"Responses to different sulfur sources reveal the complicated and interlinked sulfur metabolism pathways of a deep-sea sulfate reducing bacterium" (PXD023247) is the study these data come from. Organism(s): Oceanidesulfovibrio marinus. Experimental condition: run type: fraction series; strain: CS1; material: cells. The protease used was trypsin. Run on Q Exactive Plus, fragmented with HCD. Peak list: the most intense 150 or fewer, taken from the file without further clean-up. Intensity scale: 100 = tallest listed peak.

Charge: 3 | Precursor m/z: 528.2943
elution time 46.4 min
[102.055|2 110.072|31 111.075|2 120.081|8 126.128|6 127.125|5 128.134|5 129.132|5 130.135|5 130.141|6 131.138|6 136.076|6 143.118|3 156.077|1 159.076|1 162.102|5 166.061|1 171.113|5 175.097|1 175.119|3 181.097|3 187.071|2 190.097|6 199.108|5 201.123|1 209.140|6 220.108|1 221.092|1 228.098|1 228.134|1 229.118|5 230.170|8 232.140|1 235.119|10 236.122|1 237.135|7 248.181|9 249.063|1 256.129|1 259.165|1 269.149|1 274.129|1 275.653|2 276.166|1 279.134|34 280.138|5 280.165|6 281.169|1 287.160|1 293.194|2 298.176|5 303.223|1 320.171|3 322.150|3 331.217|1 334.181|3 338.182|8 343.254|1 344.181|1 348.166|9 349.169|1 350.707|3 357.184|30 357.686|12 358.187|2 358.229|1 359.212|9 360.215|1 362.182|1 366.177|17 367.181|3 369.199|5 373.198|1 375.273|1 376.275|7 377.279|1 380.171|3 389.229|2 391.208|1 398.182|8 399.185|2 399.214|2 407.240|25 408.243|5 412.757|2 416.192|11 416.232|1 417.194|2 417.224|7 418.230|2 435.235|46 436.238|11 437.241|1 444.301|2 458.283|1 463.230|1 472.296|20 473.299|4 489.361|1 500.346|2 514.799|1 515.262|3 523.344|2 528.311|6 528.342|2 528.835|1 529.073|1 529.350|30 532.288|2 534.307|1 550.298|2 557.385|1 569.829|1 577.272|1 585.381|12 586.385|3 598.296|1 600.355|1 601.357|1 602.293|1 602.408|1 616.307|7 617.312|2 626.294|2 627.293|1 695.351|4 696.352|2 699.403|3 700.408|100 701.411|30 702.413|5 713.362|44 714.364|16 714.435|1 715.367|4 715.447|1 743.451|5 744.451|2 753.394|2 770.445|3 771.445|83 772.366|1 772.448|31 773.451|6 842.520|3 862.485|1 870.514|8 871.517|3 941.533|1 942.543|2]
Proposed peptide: [+229.1629]-ELLDAVPTVHPY (prob. 99%)
Modified residues: a TMT 6/10/11-plex tag on the N-terminus
Calculated monoisotopic mass: 1581.8605 Da
Precursor error: +0.3 ppm
Matched intensity: 76%
Bond coverage: 10 of 11
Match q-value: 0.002
Observed mass: 1581.861 Da
Cleavage: one end was not made by the enzyme
Stretches of unproven order: P11-Y12
Explained peaks:
ion	m/z
immonium E	102.06
immonium H	110.07
immonium H+i	111.08
tag reporter	126.13
tag reporter	127.13
tag reporter	128.13
tag reporter	129.13
tag reporter	130.14
tag reporter	130.14
tag reporter	131.14
immonium Y	136.08
AV-CO internal	143.12
DA-CO internal	159.08
AV internal	171.11
PT-H2O internal	181.10
DA internal	187.07
PT internal	199.11
TV internal	201.12
VH-CO internal	209.14
LD internal	229.12
tag ion	230.17
HP internal	235.12
HP internal+i	236.12
VH internal	237.14
y2	279.13
y2+i	280.14
VPT-H2O internal	280.17
VPT-H2O internal+i	281.17
VPT internal	298.18
TVH-H2O internal	320.17
a1	331.22
TVH internal	338.18
y6^2	357.18
y6^2+i	357.69
y6^2+2i	358.19
b1	359.21
b1+i	360.22
y3-H2O	398.18
y3-H2O+i	399.19
y3	416.19
y3+i	417.19
PTVH internal	435.24
PTVH internal+i	436.24
PTVH internal+2i	437.24
a2	444.30
b2	472.30
b2+i	473.30
y4	515.26
PTVHP internal	532.29
a3	557.39
b3	585.38
b3+i	586.39
y5-H2O	598.30
y5	616.31
y5+i	617.31
y6-H2O	695.35
y6-H2O+i	696.35
b4	700.41
b4+i	701.41
b4+2i	702.41
y6	713.36
y6+i	714.36
y6+2i	715.37
a5	743.45
a5+i	744.45
b5	771.45
b5+i	772.45
b5+2i	773.45
a6	842.52
b6	870.51
b6+i	871.52